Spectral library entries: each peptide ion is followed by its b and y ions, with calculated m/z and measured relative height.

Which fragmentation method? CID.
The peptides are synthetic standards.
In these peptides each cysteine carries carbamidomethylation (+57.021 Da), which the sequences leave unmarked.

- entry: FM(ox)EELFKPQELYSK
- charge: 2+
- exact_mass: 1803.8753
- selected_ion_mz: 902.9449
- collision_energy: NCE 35
|Ion m/z|I|ion|
|:-:|:-:|:-:|
|295.111|4|b2|
|397.208|12|y3|
|424.154|6|b3|
|471.225|1|b7++|
|496.774|1|y8++|
|510.292|13|y4|
|553.196|11|b4|
|570.308|1|y9++|
|626.850|2|y10++|
|639.335|7|y5|
|648.302|7|b10++|
|666.280|13|b5|
|691.372|13|y11++|
|704.844|3|b11++|
|755.893|19|y12++|
|767.393|3|y6|
|786.376|3|b12++|
|813.349|18|b6|
|829.411|9|y13++|
|829.892|9|b13++|
|864.446|100|y7|
|941.444|4|b7|
|992.541|46|y8|
|1038.496|1|b8|
|1139.609|46|y9|
|1166.555|2|b9|
|1252.694|18|y10|
|1295.598|8|b10|
|1381.736|8|y11|
|1408.682|9|b11|
|1510.779|9|y12|
|1571.745|11|b12|
|1657.814|1|y13|
|1658.777|3|b13|

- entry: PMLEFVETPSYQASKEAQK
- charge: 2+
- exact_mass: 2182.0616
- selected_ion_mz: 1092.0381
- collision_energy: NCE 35
|Ion m/z|I|ion|
|:-:|:-:|:-:|
|342.185|3|b3|
|346.208|3|y3|
|471.227|13|b4|
|475.251|6|y4|
|570.288|3|y10++|
|603.346|2|y5|
|618.296|18|b5|
|669.338|1|y12++|
|690.378|9|y6|
|717.364|17|b6|
|733.860|2|y13++|
|761.415|9|y7|
|783.394|2|y14++|
|846.407|24|b7|
|856.928|9|y15++|
|889.474|3|y8|
|919.438|3|b16++|
|921.449|7|y16++|
|947.454|24|b8|
|954.956|2|b17++|
|1018.985|9|b18++|
|1043.512|2|y18++|
|1044.507|5|b9|
|1052.537|4|y9|
|1131.539|1|b10|
|1139.569|5|y10|
|1236.622|100|y11|
|1294.602|2|b11|
|1337.670|42|y12|
|1422.661|2|b12|
|1466.712|38|y13|
|1493.698|4|b13|
|1565.781|17|y14|
|1580.730|1|b14|
|1708.825|2|b15|
|1712.849|8|y15|
|1837.868|3|b16|
|1841.892|3|y16|
|1908.905|2|b17|
|1954.976|1|y17|

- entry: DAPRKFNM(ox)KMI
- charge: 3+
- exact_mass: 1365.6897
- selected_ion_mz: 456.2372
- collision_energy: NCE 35
|Ion m/z|I|ion|
|:-:|:-:|:-:|
|132.102|5|y1|
|187.071|22|b2|
|196.122|1|y3++|
|263.142|15|y2|
|269.640|1|y4++|
|284.124|2|b3|
|326.661|4|y5++|
|358.198|8|b6++|
|391.237|16|y3|
|400.196|13|y6++|
|440.225|13|b4|
|464.243|2|y7++|
|488.737|5|b8++|
|538.273|10|y4|
|542.294|6|y8++|
|552.785|69|b9++|
|568.320|11|b5|
|590.820|72|y9++|
|618.305|100|b10++|
|652.316|6|y5|
|715.389|1|b6|
|799.384|1|y6|
|829.432|1|b7|
|927.479|1|y7|
|976.467|1|b8|
|1104.562|1|b9|

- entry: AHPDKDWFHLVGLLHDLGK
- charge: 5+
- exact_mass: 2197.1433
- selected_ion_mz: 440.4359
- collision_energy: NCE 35
|Ion m/z|I|ion|
|:-:|:-:|:-:|
|147.113|2|y1|
|153.582|1|b3++|
|159.113|1|y3++|
|190.440|1|y5+++|
|204.134|3|y2|
|209.103|91|b2|
|211.095|3|b4++|
|222.106|1|b6+++|
|228.134|1|y6+++|
|275.143|2|b5++|
|284.133|5|b7+++|
|285.156|12|y5++|
|306.156|2|b3|
|317.218|22|y3|
|317.859|6|y9+++|
|332.656|5|b6++|
|333.156|3|b8+++|
|341.698|12|y6++|
|355.554|14|y10+++|
|378.842|8|b9+++|
|398.240|6|y7++|
|401.240|9|y11+++|
|416.537|8|b10+++|
|421.183|13|b4|
|426.751|100|y8++|
|432.245|28|y4|
|449.560|6|b11+++|
|450.263|10|y12+++|
|476.285|74|y9++|
|506.261|11|b13+++|
|512.289|21|y13+++|
|532.827|25|y10++|
|543.956|1|b14+++|
|549.278|5|b5|
|550.631|27|y14+++|
|567.759|22|b9++|
|569.304|17|y5|
|589.642|2|b15+++|
|593.330|13|y15+++|
|601.356|8|y11++|
|624.301|11|b10++|
|627.985|3|b16+++|
|631.672|10|y16+++|
|664.305|1|b6|
|665.679|2|b17+++|
|673.836|1|b11++|
|674.890|4|y12++|
|682.388|5|y6|
|684.687|1|b18+++|
|702.346|5|b12++|
|709.709|1|y18+++|
|758.888|14|b13++|
|795.472|2|y7|
|815.430|1|b14++|
|825.444|2|y14++|
|850.384|1|b7|
|852.494|3|y8|
|883.960|1|b15++|
|941.473|1|b16++|
|951.562|1|y9|
|997.453|1|b8|
|1064.646|1|y10|
|1134.512|1|b9|

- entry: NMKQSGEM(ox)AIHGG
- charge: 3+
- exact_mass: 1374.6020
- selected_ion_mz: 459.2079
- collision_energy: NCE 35
|Ion m/z|I|ion|
|:-:|:-:|:-:|
|133.061|1|y2|
|192.106|1|y4++|
|246.091|11|b2|
|270.120|15|y3|
|295.142|3|b5++|
|301.142|18|y6++|
|323.652|3|b6++|
|365.663|7|y7++|
|374.186|11|b3|
|383.204|17|y4|
|388.174|16|b7++|
|394.174|9|y8++|
|454.241|2|y5|
|497.210|11|b9++|
|501.719|10|y10++|
|502.244|9|b4|
|553.752|9|b10++|
|565.767|100|y11++|
|589.276|4|b5|
|601.276|56|y6|
|622.282|9|b11++|
|631.287|26|y12++|
|646.298|7|b6|
|730.319|5|y7|
|775.340|5|b7|
|787.340|2|y8|
|874.372|1|y9|
|993.413|1|b9|
|1002.431|1|y10|

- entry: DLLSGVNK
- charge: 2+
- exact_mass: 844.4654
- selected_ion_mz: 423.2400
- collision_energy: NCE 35
|Ion m/z|I|ion|
|:-:|:-:|:-:|
|147.113|1|y1|
|209.126|1|y4++|
|229.118|46|b2|
|252.642|1|y5++|
|261.156|3|y2|
|309.184|3|y6++|
|342.202|25|b3|
|360.224|1|y3|
|365.727|1|y7++|
|417.246|8|y4|
|429.234|1|b4|
|486.256|1|b5|
|504.278|61|y5|
|585.324|3|b6|
|617.362|100|y6|
|699.367|1|b7|
|730.446|1|y7|

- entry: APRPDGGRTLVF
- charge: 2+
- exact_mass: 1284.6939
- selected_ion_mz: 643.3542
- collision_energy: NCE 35
|Ion m/z|I|ion|
|:-:|:-:|:-:|
|265.155|4|y2|
|325.198|13|b3|
|326.164|2|b7++|
|375.219|1|y7++|
|378.239|2|y3|
|404.215|12|b8++|
|422.251|1|b4|
|432.732|5|y8++|
|454.738|7|b9++|
|479.286|2|y4|
|481.259|4|y9++|
|511.281|25|b10++|
|537.278|99|b5|
|559.309|27|y10++|
|560.815|45|b11++|
|594.299|3|b6|
|607.836|8|y11++|
|651.321|2|b7|
|692.409|2|y6|
|749.430|100|y7|
|807.422|2|b8|
|864.457|4|y8|
|908.470|1|b9|
|961.510|49|y9|
|1021.554|1|b10|
|1117.611|1|y10|
|1120.622|5|b11|
|1214.664|1|y11|

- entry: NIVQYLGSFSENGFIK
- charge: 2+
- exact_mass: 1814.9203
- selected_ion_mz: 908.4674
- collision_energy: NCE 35
|Ion m/z|I|ion|
|:-:|:-:|:-:|
|260.197|1|y2|
|327.203|8|b3|
|407.265|2|y3|
|455.261|5|b4|
|464.287|6|y4|
|471.240|1|y8++|
|543.267|1|y10++|
|578.330|11|y5|
|618.325|19|b5|
|681.340|2|y12++|
|707.372|15|y6|
|731.409|38|b6|
|745.370|14|y13++|
|788.430|11|b7|
|794.404|88|y7|
|794.904|88|y14++|
|851.446|1|y15++|
|875.462|10|b8|
|941.473|22|y8|
|1022.531|13|b9|
|1028.505|33|y9|
|1085.526|100|y10|
|1109.563|8|b10|
|1198.610|39|y11|
|1238.605|4|b11|
|1352.648|4|b12|
|1361.674|26|y12|
|1409.670|3|b13|
|1489.732|17|y13|
|1556.738|6|b14|
|1588.801|12|y14|
|1669.822|8|b15|

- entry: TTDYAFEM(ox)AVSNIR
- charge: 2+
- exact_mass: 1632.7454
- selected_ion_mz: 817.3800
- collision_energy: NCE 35
|Ion m/z|I|ion|
|:-:|:-:|:-:|
|288.203|10|y2|
|318.130|4|b3|
|402.246|14|y3|
|468.234|1|y8++|
|481.193|4|b4|
|489.278|100|y4|
|541.769|1|y9++|
|552.230|8|b5|
|577.287|1|y10++|
|588.346|22|y5|
|658.819|3|y11++|
|659.383|21|y6|
|699.298|7|b6|
|766.856|1|y13++|
|806.419|19|y7|
|828.341|4|b7|
|935.461|35|y8|
|975.376|7|b8|
|1046.414|11|b9|
|1082.530|46|y9|
|1145.482|49|b10|
|1153.567|26|y10|
|1232.514|9|b11|
|1316.630|5|y11|
|1346.557|8|b12|
|1431.657|3|y12|
|1459.641|13|b13|
|1532.705|1|y13|

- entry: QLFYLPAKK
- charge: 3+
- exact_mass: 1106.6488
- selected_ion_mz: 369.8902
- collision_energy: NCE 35
|Ion m/z|I|ion|
|:-:|:-:|:-:|
|138.108|1|y2++|
|147.113|7|y1|
|222.152|64|y4++|
|242.150|8|b2|
|275.208|1|y2|
|278.694|30|y5++|
|346.245|5|y3|
|360.226|37|y6++|
|389.218|1|b3|
|433.760|56|y7++|
|443.298|100|y4|
|481.279|4|b8++|
|490.302|7|y8++|
|552.282|10|b4|
|556.382|3|y5|
|665.366|2|b5|
|719.445|1|y6|
|833.456|1|b7|
|866.513|1|y7|

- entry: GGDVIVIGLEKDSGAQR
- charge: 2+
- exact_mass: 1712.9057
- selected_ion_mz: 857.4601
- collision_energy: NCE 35
|Ion m/z|I|ion|
|:-:|:-:|:-:|
|303.178|1|y2|
|329.146|8|b4|
|374.215|1|y3|
|431.236|2|y4|
|442.230|9|b5|
|445.720|1|y8++|
|502.262|1|y9++|
|518.268|35|y5|
|530.773|3|y10++|
|541.298|17|b6|
|541.316|17|b11++|
|587.315|9|y11++|
|633.295|15|y6|
|636.849|13|y12++|
|642.346|1|b13++|
|654.382|7|b7|
|670.856|1|b14++|
|693.391|9|y13++|
|706.375|1|b15++|
|711.404|7|b8|
|742.925|22|y14++|
|761.390|20|y7|
|770.404|1|b16++|
|800.439|3|y15++|
|824.488|7|b9|
|828.949|1|y16++|
|890.433|25|y8|
|953.530|5|b10|
|1003.517|19|y9|
|1060.538|100|y10|
|1081.625|2|b11|
|1173.622|55|y11|
|1196.652|31|b12|
|1272.691|28|y12|
|1283.684|2|b13|
|1340.706|1|b14|
|1385.775|6|y13|
|1411.743|1|b15|
|1539.801|2|b16|

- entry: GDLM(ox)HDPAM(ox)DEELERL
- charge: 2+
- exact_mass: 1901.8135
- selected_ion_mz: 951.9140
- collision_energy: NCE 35
|Ion m/z|I|ion|
|:-:|:-:|:-:|
|286.140|1|b3|
|288.203|3|y2|
|417.246|3|y3|
|427.179|1|b8++|
|433.175|3|b4|
|500.697|1|b9++|
|530.330|7|y4|
|558.210|1|b10++|
|561.261|1|y9++|
|570.234|7|b5|
|659.372|7|y5|
|667.301|3|y11++|
|685.261|54|b6|
|687.253|1|b12++|
|735.830|22|y12++|
|743.795|1|b13++|
|782.314|1|b7|
|788.415|28|y6|
|808.316|1|b14++|
|809.348|7|y13++|
|853.351|6|b8|
|865.890|53|y14++|
|886.367|16|b15++|
|903.442|7|y7|
|923.403|7|y15++|
|1000.386|3|b9|
|1050.477|5|y8|
|1115.413|14|b10|
|1121.514|2|y9|
|1218.567|100|y10|
|1244.456|4|b11|
|1333.594|21|y11|
|1373.498|3|b12|
|1470.653|8|y12|
|1486.583|3|b13|
|1615.625|4|b14|
|1617.688|1|y13|

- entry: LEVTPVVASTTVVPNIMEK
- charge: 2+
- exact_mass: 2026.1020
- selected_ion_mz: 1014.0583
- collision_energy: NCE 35
|Ion m/z|I|ion|
|:-:|:-:|:-:|
|342.202|1|b3|
|407.196|8|y3|
|443.250|4|b4|
|520.280|3|y4|
|540.303|4|b5|
|566.308|1|y10++|
|634.323|2|y5|
|639.371|6|b6|
|645.342|1|y12++|
|731.376|100|y6|
|738.440|7|b7|
|744.411|1|y14++|
|792.937|9|y15++|
|809.477|10|b8|
|830.444|54|y7|
|843.461|8|y16++|
|892.995|2|y17++|
|896.509|5|b9|
|929.512|21|y8|
|957.516|4|y18++|
|997.556|10|b10|
|1030.560|17|y9|
|1098.604|3|b11|
|1131.608|11|y10|
|1197.672|13|b12|
|1218.640|26|y11|
|1289.677|28|y12|
|1296.741|23|b13|
|1388.745|12|y13|
|1393.794|1|b14|
|1487.814|1|y14|
|1507.837|1|b15|
|1584.867|23|y15|
|1620.921|6|b16|
|1685.914|2|y16|
|1751.961|1|b17|
|1784.983|1|y17|
|1881.004|1|b18|

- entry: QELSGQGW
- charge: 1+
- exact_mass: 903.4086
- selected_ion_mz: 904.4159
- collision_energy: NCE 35
|Ion m/z|I|ion|
|:-:|:-:|:-:|
|258.108|2|b2|
|262.119|1|y2|
|371.193|8|b3|
|390.177|11|y3|
|447.199|15|y4|
|458.225|16|b4|
|515.246|25|b5|
|534.231|68|y5|
|643.305|74|b6|
|647.315|100|y6|
|700.326|39|b7|
|776.357|3|y7|